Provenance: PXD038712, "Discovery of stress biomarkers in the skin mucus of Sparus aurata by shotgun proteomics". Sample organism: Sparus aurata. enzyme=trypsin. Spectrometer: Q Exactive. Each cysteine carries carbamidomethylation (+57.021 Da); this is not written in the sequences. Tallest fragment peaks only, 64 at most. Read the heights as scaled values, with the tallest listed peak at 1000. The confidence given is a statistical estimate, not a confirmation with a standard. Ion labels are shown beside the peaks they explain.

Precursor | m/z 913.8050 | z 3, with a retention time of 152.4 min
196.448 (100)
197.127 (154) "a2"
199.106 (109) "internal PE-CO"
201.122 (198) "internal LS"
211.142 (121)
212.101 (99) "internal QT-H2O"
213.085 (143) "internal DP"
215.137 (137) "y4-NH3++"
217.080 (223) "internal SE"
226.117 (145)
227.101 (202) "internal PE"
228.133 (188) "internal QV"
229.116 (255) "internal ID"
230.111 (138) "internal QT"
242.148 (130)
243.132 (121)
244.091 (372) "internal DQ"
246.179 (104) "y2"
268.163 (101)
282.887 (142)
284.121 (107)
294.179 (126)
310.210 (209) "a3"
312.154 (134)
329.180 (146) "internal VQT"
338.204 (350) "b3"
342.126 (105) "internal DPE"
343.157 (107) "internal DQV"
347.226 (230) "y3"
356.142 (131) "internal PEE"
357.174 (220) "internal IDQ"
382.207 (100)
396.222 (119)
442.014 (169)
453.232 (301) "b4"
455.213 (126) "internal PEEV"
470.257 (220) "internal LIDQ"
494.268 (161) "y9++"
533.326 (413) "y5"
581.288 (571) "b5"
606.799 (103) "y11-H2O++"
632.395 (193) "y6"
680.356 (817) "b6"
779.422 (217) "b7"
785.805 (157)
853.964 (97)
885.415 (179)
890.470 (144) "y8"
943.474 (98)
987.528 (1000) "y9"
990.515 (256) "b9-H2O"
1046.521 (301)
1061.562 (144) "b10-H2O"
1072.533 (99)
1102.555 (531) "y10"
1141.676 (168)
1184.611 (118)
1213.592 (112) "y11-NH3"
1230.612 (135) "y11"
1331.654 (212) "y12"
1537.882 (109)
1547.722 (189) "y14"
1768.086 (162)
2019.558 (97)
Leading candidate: [Gln->pyro-Glu]-QLIDQVVQTALSETQDPEEVSVTVK
ID confidence: 0.99
Mods: cyclisation to pyroglutamate on the N-terminus
Chemical formula: C118H195N29O45
Monoisotopic mass: 2738.3862 Da
Precursor mass error: +2.5 ppm
Bonds covered: 15 of 24
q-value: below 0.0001
Protein: Clathrin heavy chain (CLTCL1, A0A671YFT7)
Residues: 969-993
Protein's organism: Sparus aurata
Observed mass: 2738.393 Da
Stretches of unproven order: Q1-I3, Q8-L11, S12-E13, S21-V22, V24-K25